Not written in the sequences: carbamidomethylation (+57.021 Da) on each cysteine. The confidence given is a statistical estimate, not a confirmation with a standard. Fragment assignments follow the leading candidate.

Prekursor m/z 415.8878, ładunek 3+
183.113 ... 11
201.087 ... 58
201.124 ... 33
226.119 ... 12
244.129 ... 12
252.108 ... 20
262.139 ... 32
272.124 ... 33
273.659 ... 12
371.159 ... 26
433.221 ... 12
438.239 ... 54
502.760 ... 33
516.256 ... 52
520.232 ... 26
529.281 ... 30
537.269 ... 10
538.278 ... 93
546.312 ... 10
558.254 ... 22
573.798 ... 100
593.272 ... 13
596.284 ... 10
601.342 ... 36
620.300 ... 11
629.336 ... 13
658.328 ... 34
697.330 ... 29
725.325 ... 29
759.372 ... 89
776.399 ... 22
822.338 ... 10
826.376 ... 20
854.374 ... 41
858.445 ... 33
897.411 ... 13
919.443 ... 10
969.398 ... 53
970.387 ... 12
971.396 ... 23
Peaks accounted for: y4 at 546.31, y4 2+ at 273.66, y6 at 776.40, y7 2+ at 438.24, y8 2+ at 502.76, y9 2+ at 538.28, y10 2+ at 573.80, y4-NH3 at 529.28, y5-NH3 at 658.33, y6-NH3 at 759.37, y7-NH3 at 858.45, internal VT-H2O at 183.11, internal AE at 201.09, internal VT at 201.12, internal AAE at 272.12
Likeliest peptide: VAAEVTESQRR
Confidence: probable
Mods: none
Molecular formula: C50H88N18O19
Calculated monoisotopic mass: 1244.6473 Da
Precursor error: -4.6 ppm
Share of listed intensity explained: 54%
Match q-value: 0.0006
Source protein: Dynein regulatory complex protein 1 C-terminal domain-containing protein (LMXM_36_6590, E9AU95)
Residues: 73-83
Protein's organism: Leishmania mexicana
Order taken from the database: T6-E7, S8-R11

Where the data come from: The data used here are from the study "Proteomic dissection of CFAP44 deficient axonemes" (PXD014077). organism=Leishmania mexicana MHOM/GT/2001/U1103. The peptides come from proteins digested with trypsin. The spectra come from Q Exactive, and fragmentation was by HCD.